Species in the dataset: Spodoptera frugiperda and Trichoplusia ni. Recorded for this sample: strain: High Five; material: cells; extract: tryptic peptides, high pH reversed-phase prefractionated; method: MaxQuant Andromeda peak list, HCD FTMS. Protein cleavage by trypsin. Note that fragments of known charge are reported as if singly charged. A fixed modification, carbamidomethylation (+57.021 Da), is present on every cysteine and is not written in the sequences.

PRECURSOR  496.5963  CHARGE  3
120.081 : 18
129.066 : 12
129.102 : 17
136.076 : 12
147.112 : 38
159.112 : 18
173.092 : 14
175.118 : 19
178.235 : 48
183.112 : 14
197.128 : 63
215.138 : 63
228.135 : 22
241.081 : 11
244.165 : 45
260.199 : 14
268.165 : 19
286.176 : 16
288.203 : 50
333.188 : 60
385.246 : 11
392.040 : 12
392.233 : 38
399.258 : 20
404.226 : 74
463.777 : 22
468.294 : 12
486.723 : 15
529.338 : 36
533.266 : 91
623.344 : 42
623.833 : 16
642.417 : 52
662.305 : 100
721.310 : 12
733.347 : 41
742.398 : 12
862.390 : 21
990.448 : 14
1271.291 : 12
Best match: ITALVQEAEEAGTR
Assignment confidence: confident
Theoretical neutral mass: 1486.7627 Da
Error: +2.9 ppm
Matched intensity: 55%
Backbone bonds with an ion: 11 of 13
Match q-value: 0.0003
Source protein: Luc7-like protein 3 (LOC113491856, A0A7E5V962)
Residues whose order the peaks leave open: I1-T2, G12-T13
Identified fragments:
120.081 : 18 unassigned
129.066 : 12 internal-AG
129.102 : 17 unassigned
136.076 : 12 unassigned
147.112 : 38 unassigned
159.112 : 18 unassigned
173.092 : 14 internal-TA
175.118 : 19 y1
178.235 : 48 unassigned
183.112 : 14 unassigned
197.128 : 63 b2-H2O
215.138 : 63 b2
228.135 : 22 internal-VQ
241.081 : 11 unassigned
244.165 : 45 unassigned
260.199 : 14 unassigned
268.165 : 19 b3-H2O
286.176 : 16 b3
288.203 : 50 unassigned
333.188 : 60 y3
385.246 : 11 internal-TALV
392.040 : 12 unassigned
392.233 : 38 unassigned
399.258 : 20 b4
404.226 : 74 y4
463.777 : 22 unassigned
468.294 : 12 unassigned
486.723 : 15 y9-H2O(2+)
529.338 : 36 unassigned
533.266 : 91 y5
623.344 : 42 unassigned
623.833 : 16 unassigned
642.417 : 52 unassigned
662.305 : 100 y6
721.310 : 12 unassigned
733.347 : 41 y7
742.398 : 12 unassigned
862.390 : 21 y8
990.448 : 14 y9
1271.291 : 12 unassigned